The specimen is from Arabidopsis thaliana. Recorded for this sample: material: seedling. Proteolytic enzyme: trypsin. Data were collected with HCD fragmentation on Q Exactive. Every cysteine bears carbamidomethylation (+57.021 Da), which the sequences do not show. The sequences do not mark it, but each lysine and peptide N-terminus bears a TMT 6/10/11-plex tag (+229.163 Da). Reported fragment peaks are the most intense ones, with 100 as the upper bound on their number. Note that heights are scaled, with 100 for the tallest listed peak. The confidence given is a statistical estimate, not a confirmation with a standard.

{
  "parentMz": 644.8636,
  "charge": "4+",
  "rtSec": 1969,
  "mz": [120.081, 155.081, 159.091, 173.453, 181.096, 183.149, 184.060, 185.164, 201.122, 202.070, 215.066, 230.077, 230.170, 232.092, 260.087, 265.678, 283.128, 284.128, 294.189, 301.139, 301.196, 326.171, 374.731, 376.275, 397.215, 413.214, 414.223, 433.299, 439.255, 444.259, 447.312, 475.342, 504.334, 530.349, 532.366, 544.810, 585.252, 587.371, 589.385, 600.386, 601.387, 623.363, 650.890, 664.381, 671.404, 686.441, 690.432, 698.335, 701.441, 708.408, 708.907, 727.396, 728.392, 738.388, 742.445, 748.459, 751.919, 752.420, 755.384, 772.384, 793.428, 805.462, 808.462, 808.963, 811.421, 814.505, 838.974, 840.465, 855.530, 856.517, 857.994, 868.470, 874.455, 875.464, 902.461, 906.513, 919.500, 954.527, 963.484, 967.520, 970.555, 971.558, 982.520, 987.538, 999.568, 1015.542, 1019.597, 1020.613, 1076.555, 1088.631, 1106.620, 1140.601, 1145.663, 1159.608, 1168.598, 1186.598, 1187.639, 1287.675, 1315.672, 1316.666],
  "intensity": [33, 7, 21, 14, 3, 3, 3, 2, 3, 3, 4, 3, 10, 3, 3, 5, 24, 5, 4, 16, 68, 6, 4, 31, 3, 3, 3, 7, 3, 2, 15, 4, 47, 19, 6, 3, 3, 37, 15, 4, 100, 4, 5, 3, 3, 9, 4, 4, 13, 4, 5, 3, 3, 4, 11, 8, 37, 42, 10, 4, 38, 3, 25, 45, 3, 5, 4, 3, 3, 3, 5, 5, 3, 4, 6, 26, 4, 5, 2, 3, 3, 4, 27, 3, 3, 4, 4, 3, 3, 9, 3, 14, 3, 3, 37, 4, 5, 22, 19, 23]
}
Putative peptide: YLTGEIISVGSEVGQQVGPGK [very strong]
PTMs: only the fixed ones | Elemental formula: C109[13C]8H192N26[15N]2O36 | Monoisotopic mass: 2575.4263 Da | Explained intensity: 19% | Observed mass: 2575.425 Da
Identified fragments:
- b5, 793.43
- y4, 587.37
- y1, 376.28
- b6, 906.51
- y3, 530.35
- intact tag, 230.17
- y5, 686.44
- b8-H2O, 1088.63
- y2, 433.30
- y3 2+, 265.68
- y6, 814.51
- b7, 1019.60
- y4 2+, 294.19
- y8, 999.57
- b4, 664.38
- b8, 1106.62
- y13-NH3 2+, 727.40